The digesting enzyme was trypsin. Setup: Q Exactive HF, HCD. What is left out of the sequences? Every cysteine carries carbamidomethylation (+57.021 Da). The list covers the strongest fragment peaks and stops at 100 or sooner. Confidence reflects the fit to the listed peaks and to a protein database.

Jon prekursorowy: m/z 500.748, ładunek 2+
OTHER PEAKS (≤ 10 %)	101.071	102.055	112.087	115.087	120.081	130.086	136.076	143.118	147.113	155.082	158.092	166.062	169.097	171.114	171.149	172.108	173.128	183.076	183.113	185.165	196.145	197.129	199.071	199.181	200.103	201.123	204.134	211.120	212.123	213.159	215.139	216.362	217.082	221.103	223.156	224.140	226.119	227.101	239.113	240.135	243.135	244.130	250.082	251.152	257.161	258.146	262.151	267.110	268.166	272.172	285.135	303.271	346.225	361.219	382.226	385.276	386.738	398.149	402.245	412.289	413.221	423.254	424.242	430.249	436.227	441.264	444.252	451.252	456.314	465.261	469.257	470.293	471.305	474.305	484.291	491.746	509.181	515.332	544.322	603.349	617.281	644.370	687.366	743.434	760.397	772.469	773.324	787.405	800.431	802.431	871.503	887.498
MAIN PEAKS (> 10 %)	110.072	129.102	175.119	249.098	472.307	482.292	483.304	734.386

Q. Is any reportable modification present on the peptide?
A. The answer is no.

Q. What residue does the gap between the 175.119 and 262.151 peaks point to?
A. A difference of 87.032 is observed; it matches serine (S), residue mass 87.032.

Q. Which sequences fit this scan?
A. EHMELVSR
Estimated probability: 99%
Alternative assignments: -

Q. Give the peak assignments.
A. 102.055 -> a1 | 110.072 -> imm. H | 112.087 -> imm. R-NH3 | 158.092 -> y1-NH3 | 175.119 -> y1 | 239.113 -> a2 | 249.098 -> b2-H2O | 262.151 -> y2 | 267.110 -> b2 | 361.219 -> y3 | 398.149 -> b3 | 436.227 -> y7 2+ | 474.305 -> y4 | 491.746 -> precursor-H2O 2+ | 509.181 -> b4-H2O | 603.349 -> y5 | 734.386 -> y6

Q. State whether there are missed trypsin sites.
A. Missed sites: 0.

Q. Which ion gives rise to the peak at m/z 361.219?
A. The ion observed at m/z 361.219 is y3. It represents the last 3 residues (VSR), charge 1+.

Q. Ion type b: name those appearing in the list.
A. b2 and b3.